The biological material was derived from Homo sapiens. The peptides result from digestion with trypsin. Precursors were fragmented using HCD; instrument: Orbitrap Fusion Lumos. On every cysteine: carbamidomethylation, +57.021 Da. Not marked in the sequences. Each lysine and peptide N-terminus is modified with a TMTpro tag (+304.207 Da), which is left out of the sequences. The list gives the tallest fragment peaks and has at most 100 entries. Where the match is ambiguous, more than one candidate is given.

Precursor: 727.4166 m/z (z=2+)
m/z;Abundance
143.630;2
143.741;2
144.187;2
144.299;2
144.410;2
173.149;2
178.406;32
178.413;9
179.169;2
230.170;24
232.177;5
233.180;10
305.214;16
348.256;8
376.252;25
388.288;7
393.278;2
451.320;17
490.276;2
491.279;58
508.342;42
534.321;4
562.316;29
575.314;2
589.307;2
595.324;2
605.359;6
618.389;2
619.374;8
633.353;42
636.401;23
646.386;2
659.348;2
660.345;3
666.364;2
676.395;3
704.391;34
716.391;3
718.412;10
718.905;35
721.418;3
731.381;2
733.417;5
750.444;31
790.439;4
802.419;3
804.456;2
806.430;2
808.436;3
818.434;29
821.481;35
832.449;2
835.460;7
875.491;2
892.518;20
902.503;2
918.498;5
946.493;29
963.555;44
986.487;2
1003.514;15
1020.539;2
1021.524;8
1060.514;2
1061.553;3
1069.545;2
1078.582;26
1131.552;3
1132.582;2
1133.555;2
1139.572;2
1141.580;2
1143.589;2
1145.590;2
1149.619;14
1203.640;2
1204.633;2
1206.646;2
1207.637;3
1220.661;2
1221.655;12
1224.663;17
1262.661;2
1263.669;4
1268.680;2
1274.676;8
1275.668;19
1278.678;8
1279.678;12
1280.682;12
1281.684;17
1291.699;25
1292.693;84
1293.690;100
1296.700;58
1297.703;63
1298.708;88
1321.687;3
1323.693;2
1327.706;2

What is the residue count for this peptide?
Number of residues: 9.

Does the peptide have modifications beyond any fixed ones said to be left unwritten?
Modifications to report: none.

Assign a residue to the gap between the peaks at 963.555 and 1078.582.
Gap: 115.027 | Match: aspartate (D) | Residue mass: 115.027

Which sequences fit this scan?
ADAAANQGK, 99%

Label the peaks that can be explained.
b(2) 491.279 | y(7) 963.555 | y(2) 508.342 | b(4) 633.353 | precursor-NH3++ 718.905 | y(5) 821.481 | b(5) 704.391 | y(4) 750.444 | b(6) 818.434 | b(7) 946.493 | b(3) 562.316 | y(8) 1078.582 | b(1) 376.252 | y(3) 636.401 | y(6) 892.518 | y(1) 451.320 | cleaved tag 305.214 | b(8) 1003.514 | precursor-H2O++ 718.412 | y(3)-NH3 619.374 | a(1) 348.256 | a(4) 605.359 | y(4)-NH3 733.417 | a(7) 918.498 | a(3) 534.321 | a(6) 790.439 | a(5) 676.395 | y(8)-NH3 1061.553 | y(3)-H2O 618.389 | y(5)-NH3 804.456 | y(6)-NH3 875.491 | b(8)-NH3 986.487